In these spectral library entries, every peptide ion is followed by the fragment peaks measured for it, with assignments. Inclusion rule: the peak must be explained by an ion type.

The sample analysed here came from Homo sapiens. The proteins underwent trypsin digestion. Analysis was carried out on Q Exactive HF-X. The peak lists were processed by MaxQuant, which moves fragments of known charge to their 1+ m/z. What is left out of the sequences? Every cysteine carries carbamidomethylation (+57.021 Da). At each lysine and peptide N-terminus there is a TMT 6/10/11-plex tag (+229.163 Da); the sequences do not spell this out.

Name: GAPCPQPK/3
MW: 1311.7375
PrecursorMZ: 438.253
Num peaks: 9
133.043 25 immonium C(cam)
230.170 100 intact tag
287.191 8 b1
330.234 15 a2
358.229 84 b2
376.276 41 y1
473.329 92 y2
587.318 30 a4
615.312 33 b4
Est. probability: 98%

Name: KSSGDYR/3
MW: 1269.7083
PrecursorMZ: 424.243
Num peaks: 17
112.087 5 immonium R-NH3
136.076 15 immonium Y
157.108 2 y1-H2O
158.092 8 y1-NH3
175.119 31 y1
230.170 22 intact tag
294.217 2 b1++
321.156 9 y2-NH3
337.734 1 b2++
338.182 100 y2
559.433 5 a1
597.262 1 y5
684.294 3 y6
761.491 2 b3
818.512 4 b4
933.541 76 b5
1270.715 22 precursor
Est. probability: 99%

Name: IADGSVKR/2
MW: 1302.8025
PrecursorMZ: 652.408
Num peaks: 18
112.087 1 immonium R-NH3
158.092 3 y1-NH3
175.119 14 y1
230.170 25 intact tag
315.259 6 a1
343.254 6 b1
414.291 2 b2
529.318 12 b3
565.353 1 b7++
643.403 5 precursor-H2O++
673.372 2 b5
758.472 3 y5-NH3
772.441 1 b6
775.499 31 y5
890.526 3 y6
944.536 2 y7-NH3
961.562 7 y7
1303.813 100 precursor
Est. probability: 99%

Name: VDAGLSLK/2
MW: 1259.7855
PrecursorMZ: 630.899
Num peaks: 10
230.170 100 intact tag
301.244 12 a1
329.238 13 b1
376.276 35 y1
444.266 10 b2
489.360 12 y2
576.393 4 y3
772.439 5 b6
817.536 4 y6
932.556 4 y7
Est. probability: 99%

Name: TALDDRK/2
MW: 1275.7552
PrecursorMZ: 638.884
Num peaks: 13
230.170 20 intact tag
303.222 1 a1
331.217 3 b1
376.274 9 y1
402.253 4 b2
532.375 12 y2
629.879 8 precursor-H2O++
647.402 10 y3
745.391 6 b5
762.427 1 y4
901.491 2 b6
946.550 1 y6
1276.760 100 precursor
Est. probability: 99%